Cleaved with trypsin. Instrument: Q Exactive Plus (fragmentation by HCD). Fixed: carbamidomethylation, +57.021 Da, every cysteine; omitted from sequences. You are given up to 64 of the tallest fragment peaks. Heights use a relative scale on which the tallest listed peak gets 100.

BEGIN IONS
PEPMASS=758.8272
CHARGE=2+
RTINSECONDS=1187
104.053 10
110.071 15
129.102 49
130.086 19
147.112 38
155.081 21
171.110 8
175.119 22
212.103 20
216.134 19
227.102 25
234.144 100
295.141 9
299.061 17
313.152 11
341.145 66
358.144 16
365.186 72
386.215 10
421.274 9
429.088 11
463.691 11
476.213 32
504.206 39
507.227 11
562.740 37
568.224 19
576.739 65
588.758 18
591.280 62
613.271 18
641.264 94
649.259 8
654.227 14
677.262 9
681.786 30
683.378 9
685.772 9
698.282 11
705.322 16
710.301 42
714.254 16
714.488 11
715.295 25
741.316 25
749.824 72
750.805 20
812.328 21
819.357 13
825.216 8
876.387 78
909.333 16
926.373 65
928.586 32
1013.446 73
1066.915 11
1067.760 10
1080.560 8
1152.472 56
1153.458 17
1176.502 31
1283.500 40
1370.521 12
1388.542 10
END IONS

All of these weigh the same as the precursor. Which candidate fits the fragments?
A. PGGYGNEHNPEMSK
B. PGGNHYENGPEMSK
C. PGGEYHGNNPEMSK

The answer is C, PGGEYHGNNPEMSK. Matched b and y ions stand at 17 for A, 15 for B and 27 for C.

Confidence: 0.99
Ions assigned: 104.053 -> imm(M); 110.071 -> imm(H); 129.102 -> y(1)-H2O; 130.086 -> y(1)-NH3; 147.112 -> y(1); 155.081 -> b(2); 212.103 -> b(3); 216.134 -> y(2)-H2O; 227.102 -> internal PE; 234.144 -> y(2); 313.152 -> a(4); 341.145 -> b(4); 358.144 -> internal PEM; 365.186 -> y(3); 463.691 -> b(9) 2+; 476.213 -> y(4)-H2O; 504.206 -> b(5); 507.227 -> y(9) 2+; 568.224 -> b(11)-NH3 2+; 576.739 -> b(11) 2+; 588.758 -> y(10) 2+; 591.280 -> y(5); 613.271 -> a(6); 641.264 -> b(6); 677.262 -> b(13)-NH3 2+; 681.786 -> y(12) 2+; 685.772 -> b(13) 2+; 698.282 -> b(7); 705.322 -> y(6); 710.301 -> y(13) 2+; 749.824 -> precursor-H2O 2+; 812.328 -> b(8); 819.357 -> y(7); 876.387 -> y(8); 909.333 -> b(9)-NH3; 926.373 -> b(9); 1013.446 -> y(9); 1152.472 -> b(11); 1176.502 -> y(10); 1283.500 -> b(12); 1370.521 -> b(13)